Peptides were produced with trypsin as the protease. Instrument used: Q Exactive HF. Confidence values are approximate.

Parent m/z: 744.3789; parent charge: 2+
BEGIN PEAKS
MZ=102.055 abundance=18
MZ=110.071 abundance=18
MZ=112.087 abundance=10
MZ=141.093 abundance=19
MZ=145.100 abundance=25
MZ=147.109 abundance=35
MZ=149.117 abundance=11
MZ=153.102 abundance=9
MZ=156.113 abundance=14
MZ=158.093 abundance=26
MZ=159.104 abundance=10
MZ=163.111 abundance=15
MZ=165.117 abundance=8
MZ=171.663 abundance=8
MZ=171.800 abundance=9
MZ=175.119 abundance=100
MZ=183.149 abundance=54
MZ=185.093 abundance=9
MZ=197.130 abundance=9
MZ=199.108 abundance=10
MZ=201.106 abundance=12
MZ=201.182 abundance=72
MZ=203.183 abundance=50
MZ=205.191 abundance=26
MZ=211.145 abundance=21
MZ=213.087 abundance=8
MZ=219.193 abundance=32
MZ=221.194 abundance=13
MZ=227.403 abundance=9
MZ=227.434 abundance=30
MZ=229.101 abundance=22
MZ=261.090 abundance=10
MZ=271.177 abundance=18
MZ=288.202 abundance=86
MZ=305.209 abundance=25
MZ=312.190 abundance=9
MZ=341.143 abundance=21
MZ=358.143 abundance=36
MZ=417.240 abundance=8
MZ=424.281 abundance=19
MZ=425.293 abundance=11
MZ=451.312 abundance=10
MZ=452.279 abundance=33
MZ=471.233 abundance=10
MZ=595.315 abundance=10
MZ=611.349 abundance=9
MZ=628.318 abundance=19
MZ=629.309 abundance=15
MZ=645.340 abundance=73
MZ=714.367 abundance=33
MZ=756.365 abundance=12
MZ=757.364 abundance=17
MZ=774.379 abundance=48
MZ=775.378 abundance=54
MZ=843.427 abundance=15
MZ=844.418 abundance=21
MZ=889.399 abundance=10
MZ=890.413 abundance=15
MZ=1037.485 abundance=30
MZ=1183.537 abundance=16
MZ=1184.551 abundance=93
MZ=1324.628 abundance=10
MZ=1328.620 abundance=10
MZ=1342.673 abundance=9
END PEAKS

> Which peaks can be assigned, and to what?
{"175.119": "y1+", "288.202": "y2+", "645.340": "y5+", "774.379": "y6+", "358.143": "int(EPM)", "452.279": "b1+", "714.367": "b3+", "158.093": "y1-NH3+", "305.209": "intact tag", "628.318": "y5-NH3+", "424.281": "a1+", "271.177": "y2-NH3+", "102.055": "E immonium", "757.364": "y6-NH3+", "843.427": "b4+", "756.365": "y6-H2O+", "112.087": "R-NH3 immonium", "889.399": "y7+", "417.240": "y3+"}

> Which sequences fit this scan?
[iTRAQ8plex]-FFDEPMELR
Estimated confidence: near certain
Alternatives: none found

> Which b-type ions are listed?
b1, b3 and b4.

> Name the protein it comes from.
ADP-ribosylation factor GTPase-activating protein 3 (A0A8C2QR14), residues 388 to 396; it is shared, with other genes numbering 8.

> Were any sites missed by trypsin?
Zero missed sites.